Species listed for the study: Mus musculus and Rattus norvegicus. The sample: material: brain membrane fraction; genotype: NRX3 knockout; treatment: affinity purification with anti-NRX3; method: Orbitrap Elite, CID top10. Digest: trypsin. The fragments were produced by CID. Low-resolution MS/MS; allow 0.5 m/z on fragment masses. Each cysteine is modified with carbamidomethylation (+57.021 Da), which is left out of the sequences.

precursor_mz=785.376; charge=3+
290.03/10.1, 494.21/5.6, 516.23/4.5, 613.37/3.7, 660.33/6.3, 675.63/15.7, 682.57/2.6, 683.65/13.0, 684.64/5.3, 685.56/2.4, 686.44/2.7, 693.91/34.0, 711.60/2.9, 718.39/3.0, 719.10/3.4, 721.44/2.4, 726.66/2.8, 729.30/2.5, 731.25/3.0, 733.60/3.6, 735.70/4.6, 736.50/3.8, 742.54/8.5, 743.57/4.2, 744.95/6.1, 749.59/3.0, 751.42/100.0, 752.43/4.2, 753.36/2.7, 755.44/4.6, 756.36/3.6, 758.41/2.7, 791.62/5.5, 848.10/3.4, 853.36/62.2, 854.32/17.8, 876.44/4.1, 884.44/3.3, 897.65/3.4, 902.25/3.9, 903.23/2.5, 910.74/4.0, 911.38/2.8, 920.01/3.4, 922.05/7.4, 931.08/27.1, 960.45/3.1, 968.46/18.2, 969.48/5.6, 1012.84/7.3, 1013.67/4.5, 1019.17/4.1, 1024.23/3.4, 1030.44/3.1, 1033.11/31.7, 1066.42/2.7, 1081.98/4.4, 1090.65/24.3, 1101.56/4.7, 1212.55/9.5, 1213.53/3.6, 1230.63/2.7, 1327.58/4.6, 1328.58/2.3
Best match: SLHRPFDDREAQELGSPEDR
Probability: 99%
Chemical formula: C98H152N32O36
Theoretical neutral mass: 2353.1047 Da
Share of listed intensity explained: 70%
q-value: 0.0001
Neutral mass: 2353.106 Da
Residues whose order the peaks leave open: S1-R4, P5-D7, E13-L14, P17-E18
Explained peaks: y2 +DR = 290.03; y4 +PE = 516.23; y6 +GS = 660.33; y8 +EL = 902.25; y9 +Q = 1030.44; y10 +A = 1101.56; y11 +E = 1230.63; y12++ +R = 693.91; y13++ +D = 751.42; y16++ +PFD = 931.08; b4 = 494.21; b7 +PFD = 853.36; b14++ = 848.10; b15++ +G = 876.44; b16++ +S = 920.01; b18++ +PE = 1033.11; b19++ +D = 1090.65; y7-H2O = 755.44; y8-H2O = 884.44; y11-H2O = 1212.55; y13-H2O++ = 742.54; b8 or b17++ = 968.46; b7 13C = 854.32; y8 13C = 903.23; y11-H2O 13C = 1213.53